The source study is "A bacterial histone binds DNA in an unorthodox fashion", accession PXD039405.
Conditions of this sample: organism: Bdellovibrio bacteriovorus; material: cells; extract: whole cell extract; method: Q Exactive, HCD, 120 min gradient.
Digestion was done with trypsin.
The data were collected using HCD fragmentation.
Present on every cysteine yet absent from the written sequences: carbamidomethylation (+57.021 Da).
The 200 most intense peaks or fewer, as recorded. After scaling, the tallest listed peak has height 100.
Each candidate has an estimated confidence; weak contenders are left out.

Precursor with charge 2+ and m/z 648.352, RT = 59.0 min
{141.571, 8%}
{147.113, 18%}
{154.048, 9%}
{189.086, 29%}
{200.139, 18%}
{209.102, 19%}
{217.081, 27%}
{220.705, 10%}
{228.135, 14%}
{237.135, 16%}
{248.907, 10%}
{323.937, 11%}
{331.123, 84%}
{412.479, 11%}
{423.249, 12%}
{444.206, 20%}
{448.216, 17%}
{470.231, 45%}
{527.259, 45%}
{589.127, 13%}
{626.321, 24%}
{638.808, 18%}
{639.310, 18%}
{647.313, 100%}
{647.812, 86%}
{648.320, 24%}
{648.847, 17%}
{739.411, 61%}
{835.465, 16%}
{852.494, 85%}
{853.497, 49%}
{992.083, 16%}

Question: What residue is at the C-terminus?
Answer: Lysine, K.

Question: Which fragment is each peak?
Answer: 147.113 y1 +K, 527.259 y4 +HEN, 626.321 y5 +V, 739.411 y6 +I, 852.494 y7 +L, 217.081 b2 +SE, 331.123 b3 +N, 444.206 b4 +I, 835.465 y7-NH3, 189.086 a2, 200.139 int. NI-CO, 228.135 int. NI, 237.135 int. VH, 853.497 y7 M+1

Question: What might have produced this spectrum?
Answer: SENILIVHENK
Certainty: confident, 99%

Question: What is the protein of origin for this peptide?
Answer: SsrA-binding protein (smpB, Q6MQ46, Bdellovibrio bacteriovorus), residues 2 to 12.

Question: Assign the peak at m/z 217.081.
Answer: The peak at m/z 217.081 comes from b2, that is, the first 2 residues (SE), charge 1+.

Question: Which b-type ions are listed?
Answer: b2, b3 and b4.